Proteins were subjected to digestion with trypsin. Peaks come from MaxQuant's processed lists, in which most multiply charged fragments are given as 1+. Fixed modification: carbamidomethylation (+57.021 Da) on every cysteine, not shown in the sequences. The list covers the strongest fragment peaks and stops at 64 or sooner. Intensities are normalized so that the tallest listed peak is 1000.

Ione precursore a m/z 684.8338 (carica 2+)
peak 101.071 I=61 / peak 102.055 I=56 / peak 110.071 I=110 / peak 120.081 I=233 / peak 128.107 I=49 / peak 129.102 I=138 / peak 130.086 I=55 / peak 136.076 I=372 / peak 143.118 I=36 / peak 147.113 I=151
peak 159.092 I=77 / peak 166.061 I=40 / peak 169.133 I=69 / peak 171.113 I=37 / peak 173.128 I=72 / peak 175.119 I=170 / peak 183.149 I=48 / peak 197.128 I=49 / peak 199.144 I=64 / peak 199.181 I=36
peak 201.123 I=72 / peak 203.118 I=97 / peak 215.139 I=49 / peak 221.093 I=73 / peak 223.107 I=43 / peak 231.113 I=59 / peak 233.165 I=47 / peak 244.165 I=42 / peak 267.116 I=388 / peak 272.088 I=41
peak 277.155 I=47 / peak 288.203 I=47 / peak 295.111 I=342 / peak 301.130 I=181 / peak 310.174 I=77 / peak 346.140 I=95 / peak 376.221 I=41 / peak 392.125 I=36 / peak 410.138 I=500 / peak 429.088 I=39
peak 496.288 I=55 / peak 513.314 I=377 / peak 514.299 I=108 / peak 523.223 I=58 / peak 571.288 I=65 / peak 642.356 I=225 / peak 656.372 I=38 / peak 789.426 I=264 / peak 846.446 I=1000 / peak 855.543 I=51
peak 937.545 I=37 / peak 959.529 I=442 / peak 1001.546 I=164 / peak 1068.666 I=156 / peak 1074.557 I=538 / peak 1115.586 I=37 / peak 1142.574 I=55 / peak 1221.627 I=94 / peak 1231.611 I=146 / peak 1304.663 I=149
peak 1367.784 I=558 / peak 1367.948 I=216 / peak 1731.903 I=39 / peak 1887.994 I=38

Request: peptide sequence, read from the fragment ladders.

The precursor's neutral mass is 1367.653 Da, given m/z 684.8338 and charge 2+.

Start at 19.018 (water plus a proton) and follow the y series from the C-terminus:
y1 175.119: +156.101 = R
y2 288.203: +113.084 = L/I
y4 513.314: +225.111 = a gap consistent with P + Q
y5 642.356: +129.042 = E
y6 789.426: +147.070 = F
y7 846.446: +57.020 = G
y8 959.529: +113.083 = L/I
y9 1074.557: +115.028 = D
y10 1221.627: +147.070 = F
Delta mass, final y ion to intact peptide (MH+): 147.03 = M(+15.99)

b ladder from the N-terminus, baseline proton = 1.007:
b2 295.111: +294.104 = a gap consistent with F + M(+15.99), or M + Y
b3 410.138: +115.027 = D
b4 523.223: +113.085 = L/I

Putting the steps together: M(ox)FDLGFE<225.111>LR. This is not a full sequence. Read L as L or I.

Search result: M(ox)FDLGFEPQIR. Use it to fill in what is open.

- PQ: calculated 225.111, observed 225.111
Its calculated mass is 1367.654 Da, and the precursor gives 1367.653.

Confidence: 99%
Peaks accounted for:
101.071,imm(Q)
102.055,imm(E)
120.081,imm(F)
143.118,int LG-CO
171.113,int LG
175.119,y1
231.113,b2-CH4SO
267.116,a2
288.203,y2
295.111,b2
346.140,b3-CH4SO
392.125,b3-H2O
410.138,b3
496.288,y4-NH3
513.314,y4
523.223,b4
642.356,y5
789.426,y6
846.446,y7
959.529,y8
1074.557,y9
1221.627,y10